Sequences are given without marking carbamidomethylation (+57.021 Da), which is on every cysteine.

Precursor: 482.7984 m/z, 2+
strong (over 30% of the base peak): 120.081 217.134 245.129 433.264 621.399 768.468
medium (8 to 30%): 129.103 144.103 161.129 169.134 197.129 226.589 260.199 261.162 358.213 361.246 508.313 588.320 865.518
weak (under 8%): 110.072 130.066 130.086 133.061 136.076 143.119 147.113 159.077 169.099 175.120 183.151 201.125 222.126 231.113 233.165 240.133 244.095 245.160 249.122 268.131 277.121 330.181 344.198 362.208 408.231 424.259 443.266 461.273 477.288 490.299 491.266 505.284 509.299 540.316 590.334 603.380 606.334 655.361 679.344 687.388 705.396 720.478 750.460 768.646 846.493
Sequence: VYVVFPIK
Certainty: 0.60
Close rivals: LTFPFVLK, 0.10
Precursor neutral mass: 963.582 Da
Peak identities for the leading candidate: 147.113 is y1, 260.199 is y2, 603.380 is y5, 865.518 is y7, 433.264 is y7(2+), 362.208 is b3, 461.273 is b4, 705.396 is b6, 129.103 is y1-H2O, 130.086 is y1-NH3, 245.129 is b2-H2O, 344.198 is b3-H2O, 443.266 is b4-H2O, 590.334 is b5-H2O, 687.388 is b6-H2O, 358.213 is int(FPI), 120.081 is immonium F, 136.076 is immonium Y

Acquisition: In terms of species, the sample is from Arabidopsis thaliana. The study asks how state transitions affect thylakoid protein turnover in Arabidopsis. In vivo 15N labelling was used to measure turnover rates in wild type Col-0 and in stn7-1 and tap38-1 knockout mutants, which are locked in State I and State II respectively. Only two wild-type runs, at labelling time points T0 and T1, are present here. Sample conditions: strain: Col-0; genotype: wild type; treatment: 15N metabolic labelling. The proteins had been digested by trypsin. The measurements used Orbitrap Exploris 240 as the mass spectrometer and HCD for fragmentation.